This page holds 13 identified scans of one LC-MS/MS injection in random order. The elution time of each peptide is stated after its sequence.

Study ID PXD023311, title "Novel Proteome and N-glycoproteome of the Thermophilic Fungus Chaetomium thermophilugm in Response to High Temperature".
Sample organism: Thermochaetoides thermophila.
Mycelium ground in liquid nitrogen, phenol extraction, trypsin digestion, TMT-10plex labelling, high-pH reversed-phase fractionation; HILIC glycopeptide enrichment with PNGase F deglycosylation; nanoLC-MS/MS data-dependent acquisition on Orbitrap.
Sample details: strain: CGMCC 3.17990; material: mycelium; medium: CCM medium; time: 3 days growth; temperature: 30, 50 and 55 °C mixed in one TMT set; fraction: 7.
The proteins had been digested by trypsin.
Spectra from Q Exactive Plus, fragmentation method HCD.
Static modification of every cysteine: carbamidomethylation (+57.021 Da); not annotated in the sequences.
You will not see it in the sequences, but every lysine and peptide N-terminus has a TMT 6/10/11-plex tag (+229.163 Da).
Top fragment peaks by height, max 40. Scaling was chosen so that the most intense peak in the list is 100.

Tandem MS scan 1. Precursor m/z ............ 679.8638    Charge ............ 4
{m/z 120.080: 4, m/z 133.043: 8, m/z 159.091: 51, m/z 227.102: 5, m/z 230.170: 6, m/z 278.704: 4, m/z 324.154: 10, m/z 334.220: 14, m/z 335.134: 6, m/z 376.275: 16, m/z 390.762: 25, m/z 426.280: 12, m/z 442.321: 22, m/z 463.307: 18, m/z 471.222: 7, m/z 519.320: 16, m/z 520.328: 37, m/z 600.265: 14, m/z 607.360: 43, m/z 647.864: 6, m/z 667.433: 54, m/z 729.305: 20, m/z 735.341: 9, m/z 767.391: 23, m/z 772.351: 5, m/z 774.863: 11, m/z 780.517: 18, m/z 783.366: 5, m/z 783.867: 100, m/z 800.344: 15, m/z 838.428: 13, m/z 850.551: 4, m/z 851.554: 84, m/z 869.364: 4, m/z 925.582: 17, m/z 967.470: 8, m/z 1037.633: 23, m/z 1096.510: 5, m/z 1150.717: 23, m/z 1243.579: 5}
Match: VLPQLAWLPPEFEEACSGSK
Estimated probability: 99%
Next best: none
Explained peaks: 120.08 (imm F), 133.04 (imm C(cam)), 159.09 (imm W), 227.10 (internal-PE), 230.17 (tag ion), 324.15 (internal-PPE), 376.28 (y1), 442.32 (b2), 463.31 (y2), 471.22 (internal-PPEF), 520.33 (y3), 600.27 (internal-PPEFE), 607.36 (y4), 667.43 (b4), 729.31 (internal-PPEFEE), 735.34 (y11^2+), 767.39 (y5), 774.86 (y12-H2O^2+), 780.52 (b5), 783.87 (y12^2+), 838.43 (y6), 851.55 (b6), 967.47 (y7), 1037.63 (b7), 1096.51 (y8), 1150.72 (b8), 1243.58 (y9)
Elution time: 34.9 minutes

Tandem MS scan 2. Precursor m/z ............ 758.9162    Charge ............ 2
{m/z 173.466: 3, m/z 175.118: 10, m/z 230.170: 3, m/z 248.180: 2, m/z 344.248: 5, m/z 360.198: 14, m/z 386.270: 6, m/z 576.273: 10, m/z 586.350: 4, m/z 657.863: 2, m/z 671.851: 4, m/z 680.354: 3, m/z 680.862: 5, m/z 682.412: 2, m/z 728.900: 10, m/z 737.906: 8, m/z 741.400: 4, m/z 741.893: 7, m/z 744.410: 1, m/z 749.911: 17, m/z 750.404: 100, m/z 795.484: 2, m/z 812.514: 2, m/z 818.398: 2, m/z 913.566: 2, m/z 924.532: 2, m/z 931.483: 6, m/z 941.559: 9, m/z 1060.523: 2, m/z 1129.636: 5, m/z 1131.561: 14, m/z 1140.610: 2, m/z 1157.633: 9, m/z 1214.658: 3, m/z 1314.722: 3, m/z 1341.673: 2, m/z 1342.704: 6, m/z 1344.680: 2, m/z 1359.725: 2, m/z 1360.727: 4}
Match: RAEILESEGQR
Estimated probability: 99%
Next best: none
Explained peaks: 175.12 (y1), 230.17 (tag ion), 360.20 (y3), 386.27 (b1), 576.27 (y5), 586.35 (b3), 682.41 (b4-NH3), 749.91 (precursor-H2O^2+), 750.40 (precursor-NH3^2+), 795.48 (b5-NH3), 812.51 (b5), 818.40 (y7), 913.57 (a6), 924.53 (b6-NH3), 931.48 (y8), 941.56 (b6), 1060.52 (y9), 1129.64 (a8), 1131.56 (y10), 1140.61 (b8-NH3), 1157.63 (b8), 1214.66 (b9), 1314.72 (a10), 1342.70 (b10)
Elution time: 11.0 minutes

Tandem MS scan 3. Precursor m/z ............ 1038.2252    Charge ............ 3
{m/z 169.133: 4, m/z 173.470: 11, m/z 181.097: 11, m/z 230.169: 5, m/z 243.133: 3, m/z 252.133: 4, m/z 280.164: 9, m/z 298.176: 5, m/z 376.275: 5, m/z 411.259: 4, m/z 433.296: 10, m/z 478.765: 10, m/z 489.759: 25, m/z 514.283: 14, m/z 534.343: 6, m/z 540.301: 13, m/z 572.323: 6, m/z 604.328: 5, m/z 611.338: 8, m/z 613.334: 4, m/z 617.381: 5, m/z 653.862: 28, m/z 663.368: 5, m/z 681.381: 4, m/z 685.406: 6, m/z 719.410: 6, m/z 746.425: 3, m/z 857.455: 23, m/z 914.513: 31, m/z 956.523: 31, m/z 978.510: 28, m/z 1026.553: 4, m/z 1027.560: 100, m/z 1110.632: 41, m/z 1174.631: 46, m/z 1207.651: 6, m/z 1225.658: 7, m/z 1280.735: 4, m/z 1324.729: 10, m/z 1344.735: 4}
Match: EGGVLGDVAPTVLEAMGLPVPAEM[Oxidation]TGK
Estimated probability: 99%
Next best: none
Explained peaks: 230.17 (tag ion), 243.13 (internal-LE), 280.16 (internal-PTV-H2O), 298.18 (internal-PTV), 376.28 (y1), 411.26 (internal-PTVL), 433.30 (y2), 489.76 (y7^2+), 534.34 (y3), 540.30 (internal-PTVLE), 572.32 (b4), 611.34 (internal-PTVLEA), 617.38 (y4-CH4SO), 663.37 (y4-H2O), 681.38 (y4), 685.41 (b5), 746.43 (y5-CH4SO), 857.46 (b7), 914.51 (y7-CH4SO), 956.52 (b8), 978.51 (y7), 1027.56 (b9), 1110.63 (y9-CH4SO), 1174.63 (y9), 1207.65 (b11-H2O), 1225.66 (b11), 1280.74 (y11-CH4SO), 1324.73 (b12), 1344.74 (y11)
Elution time: 35.7 minutes

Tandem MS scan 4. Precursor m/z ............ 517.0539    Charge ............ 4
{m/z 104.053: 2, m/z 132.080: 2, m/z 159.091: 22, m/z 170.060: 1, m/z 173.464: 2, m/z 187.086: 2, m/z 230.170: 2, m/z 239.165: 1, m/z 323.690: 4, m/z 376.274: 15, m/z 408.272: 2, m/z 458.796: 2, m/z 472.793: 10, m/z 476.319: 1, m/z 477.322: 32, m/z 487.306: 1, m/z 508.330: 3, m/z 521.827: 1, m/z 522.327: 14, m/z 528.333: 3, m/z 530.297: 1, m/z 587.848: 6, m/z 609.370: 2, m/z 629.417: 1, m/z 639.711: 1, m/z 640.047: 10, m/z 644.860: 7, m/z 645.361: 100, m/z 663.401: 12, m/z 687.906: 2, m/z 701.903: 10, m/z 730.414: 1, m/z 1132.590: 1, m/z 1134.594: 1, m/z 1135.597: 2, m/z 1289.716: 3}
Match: KVEEVMDIWTK
Estimated probability: 99%
Next best: none
Explained peaks: 104.05 (imm M), 159.09 (imm W), 230.17 (tag ion), 239.17 (y2^2+), 323.69 (y3-NH3^2+), 376.27 (y1), 408.27 (b3^2+), 472.79 (b4^2+), 477.32 (y2), 522.33 (b5^2+), 587.85 (b6^2+), 645.36 (b7^2+), 663.40 (y3), 701.90 (b8^2+), 1289.72 (b7)
Elution time: 29.1 minutes

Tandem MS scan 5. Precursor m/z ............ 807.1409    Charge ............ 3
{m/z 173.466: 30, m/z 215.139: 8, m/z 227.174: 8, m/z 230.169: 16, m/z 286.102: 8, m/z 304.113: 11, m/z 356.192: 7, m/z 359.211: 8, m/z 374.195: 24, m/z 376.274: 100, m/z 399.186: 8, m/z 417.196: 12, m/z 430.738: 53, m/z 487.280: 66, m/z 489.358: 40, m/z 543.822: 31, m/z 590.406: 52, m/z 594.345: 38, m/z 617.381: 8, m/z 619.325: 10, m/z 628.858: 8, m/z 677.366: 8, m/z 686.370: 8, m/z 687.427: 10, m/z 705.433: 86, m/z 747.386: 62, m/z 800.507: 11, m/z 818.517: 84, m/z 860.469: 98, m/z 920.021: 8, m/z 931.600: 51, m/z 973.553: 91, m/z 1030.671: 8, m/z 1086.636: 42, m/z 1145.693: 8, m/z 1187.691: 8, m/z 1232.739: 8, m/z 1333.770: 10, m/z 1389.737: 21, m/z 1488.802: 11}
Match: EPYQLLLTSDVILDTIK
Estimated probability: 99%
Next best: none
Explained peaks: 215.14 (internal-LT), 227.17 (internal-LL), 230.17 (tag ion), 286.10 (internal-TSD-H2O), 304.11 (internal-TSD), 359.21 (b1), 376.27 (y1), 417.20 (internal-LTSD), 489.36 (y2), 590.41 (y3), 619.33 (b3), 687.43 (y4-H2O), 705.43 (y4), 747.39 (b4), 800.51 (y5-H2O), 818.52 (y5), 860.47 (b5), 931.60 (y6), 973.55 (b6), 1030.67 (y7), 1086.64 (b7), 1145.69 (y8), 1187.69 (b8), 1333.77 (y10), 1389.74 (b10), 1488.80 (b11)
Elution time: 37.1 minutes

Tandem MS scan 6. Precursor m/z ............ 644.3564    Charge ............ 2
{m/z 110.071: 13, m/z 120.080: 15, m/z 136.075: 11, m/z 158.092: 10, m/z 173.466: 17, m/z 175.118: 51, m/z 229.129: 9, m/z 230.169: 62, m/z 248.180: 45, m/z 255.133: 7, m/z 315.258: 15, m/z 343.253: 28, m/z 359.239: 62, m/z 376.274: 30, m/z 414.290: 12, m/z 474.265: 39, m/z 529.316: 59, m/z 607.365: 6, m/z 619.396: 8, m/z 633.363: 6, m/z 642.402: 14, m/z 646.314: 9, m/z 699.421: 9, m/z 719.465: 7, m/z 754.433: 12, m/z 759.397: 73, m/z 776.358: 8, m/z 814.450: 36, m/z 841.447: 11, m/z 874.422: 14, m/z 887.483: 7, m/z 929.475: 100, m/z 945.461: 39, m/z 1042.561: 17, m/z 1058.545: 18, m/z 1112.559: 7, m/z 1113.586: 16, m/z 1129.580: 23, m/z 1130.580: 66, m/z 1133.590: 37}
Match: LADLGDDLAR
Estimated probability: 99%
Next best: none
Explained peaks: 158.09 (y1-NH3), 175.12 (y1), 229.13 (y2-NH3), 230.17 (tag ion), 315.26 (a1), 343.25 (b1), 359.24 (y3), 414.29 (b2), 474.27 (y4), 529.32 (b3), 642.40 (b4), 646.31 (y6), 699.42 (b5), 759.40 (y7), 814.45 (b6), 874.42 (y8), 929.48 (b7), 945.46 (y9), 1042.56 (b8), 1113.59 (b9)
Elution time: 24.4 minutes

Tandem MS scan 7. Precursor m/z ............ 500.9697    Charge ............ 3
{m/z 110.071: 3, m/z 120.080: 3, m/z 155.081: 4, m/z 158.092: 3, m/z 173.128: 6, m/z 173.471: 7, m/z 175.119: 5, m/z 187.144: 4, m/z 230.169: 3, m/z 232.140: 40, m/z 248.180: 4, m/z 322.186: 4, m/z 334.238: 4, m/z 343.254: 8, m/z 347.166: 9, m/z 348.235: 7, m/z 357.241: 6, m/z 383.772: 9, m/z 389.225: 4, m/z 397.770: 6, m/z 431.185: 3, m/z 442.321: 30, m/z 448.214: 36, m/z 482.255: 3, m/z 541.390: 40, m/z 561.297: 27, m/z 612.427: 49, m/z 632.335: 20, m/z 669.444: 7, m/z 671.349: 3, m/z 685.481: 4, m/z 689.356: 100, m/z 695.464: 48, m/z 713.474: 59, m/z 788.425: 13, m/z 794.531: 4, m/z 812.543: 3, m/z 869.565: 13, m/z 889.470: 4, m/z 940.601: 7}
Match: LVVATVGAITDGR
Estimated probability: 99%
Next best: none
Explained peaks: 158.09 (y1-NH3), 175.12 (y1), 230.17 (tag ion), 232.14 (y2), 343.25 (b1), 347.17 (y3), 431.19 (y4-NH3), 442.32 (b2), 448.21 (y4), 541.39 (b3), 561.30 (y5), 612.43 (b4), 632.34 (y6), 671.35 (y7-H2O), 685.48 (a5), 689.36 (y7), 695.46 (b5-H2O), 713.47 (b5), 788.43 (y8), 794.53 (b6-H2O), 812.54 (b6), 869.57 (b7), 889.47 (y9), 940.60 (b8)
Elution time: 27.9 minutes

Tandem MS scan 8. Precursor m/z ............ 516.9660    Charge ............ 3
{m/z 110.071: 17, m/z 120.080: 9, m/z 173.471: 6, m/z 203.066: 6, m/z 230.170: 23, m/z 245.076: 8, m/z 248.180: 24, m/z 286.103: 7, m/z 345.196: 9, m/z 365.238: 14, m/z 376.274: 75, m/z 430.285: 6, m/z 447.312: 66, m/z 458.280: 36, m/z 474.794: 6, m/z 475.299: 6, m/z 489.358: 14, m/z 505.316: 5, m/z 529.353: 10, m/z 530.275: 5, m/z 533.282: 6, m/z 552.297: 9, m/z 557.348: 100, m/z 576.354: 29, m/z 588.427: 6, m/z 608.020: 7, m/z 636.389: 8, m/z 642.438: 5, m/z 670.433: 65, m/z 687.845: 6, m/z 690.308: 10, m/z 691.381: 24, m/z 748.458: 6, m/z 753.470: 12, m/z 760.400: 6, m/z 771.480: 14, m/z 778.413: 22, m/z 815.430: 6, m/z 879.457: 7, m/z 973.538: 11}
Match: DLVLTSDEAK
Estimated probability: 99%
Next best: none
Explained peaks: 203.07 (internal-SD), 230.17 (tag ion), 245.08 (internal-DE), 345.20 (b1), 376.27 (y1), 430.29 (a2), 447.31 (y2), 458.28 (b2), 529.35 (a3), 557.35 (b3), 576.35 (y3), 642.44 (a4), 670.43 (b4), 691.38 (y4), 753.47 (b5-H2O), 760.40 (y5-H2O), 771.48 (b5), 778.41 (y5), 879.46 (y6), 973.54 (b7)
Elution time: 20.8 minutes

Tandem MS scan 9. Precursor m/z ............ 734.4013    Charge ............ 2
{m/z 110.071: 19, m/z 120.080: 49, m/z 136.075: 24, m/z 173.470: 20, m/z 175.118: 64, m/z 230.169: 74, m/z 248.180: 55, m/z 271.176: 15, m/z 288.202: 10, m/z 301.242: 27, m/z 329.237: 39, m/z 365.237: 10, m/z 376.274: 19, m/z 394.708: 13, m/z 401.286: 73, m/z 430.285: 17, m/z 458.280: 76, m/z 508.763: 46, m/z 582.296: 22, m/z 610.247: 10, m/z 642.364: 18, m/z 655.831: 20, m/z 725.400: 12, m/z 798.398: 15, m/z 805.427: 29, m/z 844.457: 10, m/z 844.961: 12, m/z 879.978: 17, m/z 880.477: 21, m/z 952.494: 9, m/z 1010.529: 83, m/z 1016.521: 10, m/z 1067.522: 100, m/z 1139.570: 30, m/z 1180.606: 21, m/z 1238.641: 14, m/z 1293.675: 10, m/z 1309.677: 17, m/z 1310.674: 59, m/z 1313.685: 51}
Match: VEPSYFDILR
Estimated probability: 99%
Next best: none
Explained peaks: 120.08 (imm F), 136.08 (imm Y), 175.12 (y1), 230.17 (tag ion), 271.18 (y2-NH3), 288.20 (y2), 301.24 (a1), 329.24 (b1), 401.29 (y3), 430.29 (a2), 458.28 (b2), 610.25 (internal-PSYFD), 642.36 (b4), 725.40 (precursor-H2O^2+), 805.43 (b5), 952.49 (b6), 1010.53 (y8), 1067.52 (b7), 1139.57 (y9), 1180.61 (b8)
Elution time: 30.8 minutes

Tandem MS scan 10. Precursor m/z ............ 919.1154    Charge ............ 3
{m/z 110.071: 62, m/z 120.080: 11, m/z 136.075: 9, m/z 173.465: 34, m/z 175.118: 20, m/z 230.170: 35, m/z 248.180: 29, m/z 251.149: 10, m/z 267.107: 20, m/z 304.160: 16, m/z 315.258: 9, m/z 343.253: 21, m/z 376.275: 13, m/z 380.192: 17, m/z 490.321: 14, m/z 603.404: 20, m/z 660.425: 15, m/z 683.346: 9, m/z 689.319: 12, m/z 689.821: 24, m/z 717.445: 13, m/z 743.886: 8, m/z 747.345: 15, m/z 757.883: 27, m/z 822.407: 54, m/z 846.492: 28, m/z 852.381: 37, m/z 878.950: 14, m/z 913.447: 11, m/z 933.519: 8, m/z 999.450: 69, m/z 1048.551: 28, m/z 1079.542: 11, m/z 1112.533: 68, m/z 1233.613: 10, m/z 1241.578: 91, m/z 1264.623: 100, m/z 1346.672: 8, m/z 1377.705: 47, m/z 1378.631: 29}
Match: IFLGGESDTDIHEIFYQQEER
Estimated probability: 99%
Next best: none
Explained peaks: 110.07 (imm H), 120.08 (imm F), 136.08 (imm Y), 175.12 (y1), 230.17 (tag ion), 251.15 (internal-IH), 267.11 (internal-HE), 304.16 (y2), 315.26 (a1), 343.25 (b1), 380.19 (internal-IHE), 490.32 (b2), 603.40 (b3), 660.43 (b4), 689.32 (y5), 689.82 (y10^2+), 717.45 (b5), 757.88 (b12^2+), 822.41 (b13^2+), 846.49 (b6), 852.38 (y6), 878.95 (b14^2+), 913.45 (precursor-NH3^3+), 933.52 (b7), 999.45 (y7), 1048.55 (b8), 1112.53 (y8), 1241.58 (y9), 1264.62 (b10), 1377.71 (b11), 1378.63 (y10)
Elution time: 30.1 minutes

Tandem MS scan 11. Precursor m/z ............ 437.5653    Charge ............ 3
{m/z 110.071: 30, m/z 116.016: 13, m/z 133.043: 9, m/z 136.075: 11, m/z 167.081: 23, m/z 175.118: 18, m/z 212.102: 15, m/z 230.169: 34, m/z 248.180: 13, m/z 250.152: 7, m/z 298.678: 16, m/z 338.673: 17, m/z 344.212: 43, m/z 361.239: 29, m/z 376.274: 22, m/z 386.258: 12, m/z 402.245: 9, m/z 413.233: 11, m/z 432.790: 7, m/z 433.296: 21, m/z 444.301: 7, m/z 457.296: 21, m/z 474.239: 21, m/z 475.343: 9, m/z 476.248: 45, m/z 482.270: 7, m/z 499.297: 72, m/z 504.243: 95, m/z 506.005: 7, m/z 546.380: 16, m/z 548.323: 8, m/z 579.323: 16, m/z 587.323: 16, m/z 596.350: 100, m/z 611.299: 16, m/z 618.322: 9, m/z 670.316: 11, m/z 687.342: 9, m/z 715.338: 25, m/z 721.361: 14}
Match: NCPNPPINR
Estimated probability: 99%
Next best: none
Explained peaks: 133.04 (imm C(cam)), 175.12 (y1), 212.10 (internal-PN), 230.17 (tag ion), 250.15 (y4^2+), 298.68 (y5^2+), 344.21 (b1), 402.25 (y3), 476.25 (a2), 482.27 (y4-NH3), 499.30 (y4), 504.24 (b2), 579.32 (y5-NH3), 596.35 (y5), 687.34 (a4), 715.34 (b4)
Elution time: 9.1 minutes

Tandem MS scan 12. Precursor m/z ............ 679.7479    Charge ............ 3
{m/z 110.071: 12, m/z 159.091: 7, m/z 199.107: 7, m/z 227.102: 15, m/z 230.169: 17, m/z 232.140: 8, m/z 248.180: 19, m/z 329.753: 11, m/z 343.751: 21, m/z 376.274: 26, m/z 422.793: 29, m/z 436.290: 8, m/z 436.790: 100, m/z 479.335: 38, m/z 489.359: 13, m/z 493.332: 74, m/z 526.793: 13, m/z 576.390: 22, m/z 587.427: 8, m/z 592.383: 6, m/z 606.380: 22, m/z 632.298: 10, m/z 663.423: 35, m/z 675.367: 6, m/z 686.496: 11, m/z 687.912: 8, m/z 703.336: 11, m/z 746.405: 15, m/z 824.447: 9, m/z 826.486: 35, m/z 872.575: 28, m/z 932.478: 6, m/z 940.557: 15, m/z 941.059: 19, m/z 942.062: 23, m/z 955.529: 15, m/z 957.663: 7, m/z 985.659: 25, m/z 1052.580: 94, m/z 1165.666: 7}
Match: KVWIPEYSSLK
Estimated probability: 99%
Next best: none
Explained peaks: 159.09 (imm W), 199.11 (internal-PE-CO), 227.10 (internal-PE), 230.17 (tag ion), 343.75 (b2^2+), 376.27 (y1), 436.79 (b3^2+), 489.36 (y2), 493.33 (b4^2+), 526.79 (y7^2+), 576.39 (y3), 587.43 (b1), 606.38 (b6^2+), 663.42 (y4), 686.50 (b2), 687.91 (b7^2+), 826.49 (y5), 872.58 (b3), 955.53 (y6), 957.66 (a4), 985.66 (b4), 1052.58 (y7), 1165.67 (y8)
Elution time: 26.0 minutes

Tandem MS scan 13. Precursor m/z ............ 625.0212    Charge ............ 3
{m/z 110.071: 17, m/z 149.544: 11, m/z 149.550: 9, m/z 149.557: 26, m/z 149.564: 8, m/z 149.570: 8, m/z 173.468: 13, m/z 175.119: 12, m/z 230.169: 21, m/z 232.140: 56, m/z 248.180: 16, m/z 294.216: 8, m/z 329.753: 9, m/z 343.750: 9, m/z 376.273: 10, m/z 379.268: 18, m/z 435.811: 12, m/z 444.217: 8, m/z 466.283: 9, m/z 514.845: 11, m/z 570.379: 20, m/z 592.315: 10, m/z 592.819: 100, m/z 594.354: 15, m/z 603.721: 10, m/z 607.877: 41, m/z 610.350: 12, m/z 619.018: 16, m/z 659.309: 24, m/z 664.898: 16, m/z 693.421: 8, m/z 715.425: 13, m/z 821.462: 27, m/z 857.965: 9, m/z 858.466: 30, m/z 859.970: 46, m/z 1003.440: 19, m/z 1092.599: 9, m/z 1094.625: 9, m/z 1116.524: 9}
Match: KVALGTADNTPDGR
Estimated probability: 99%
Next best: none
Explained peaks: 175.12 (y1), 230.17 (tag ion), 232.14 (y2), 294.22 (b1^2+), 343.75 (b2^2+), 379.27 (b3^2+), 435.81 (b4^2+), 444.22 (y4), 514.85 (b6^2+), 607.88 (b8^2+), 619.02 (precursor-H2O^3+), 659.31 (y6), 664.90 (b9^2+), 715.43 (b10^2+), 821.46 (b12^2+), 1003.44 (y10), 1116.52 (y11)
Elution time: 12.8 minutes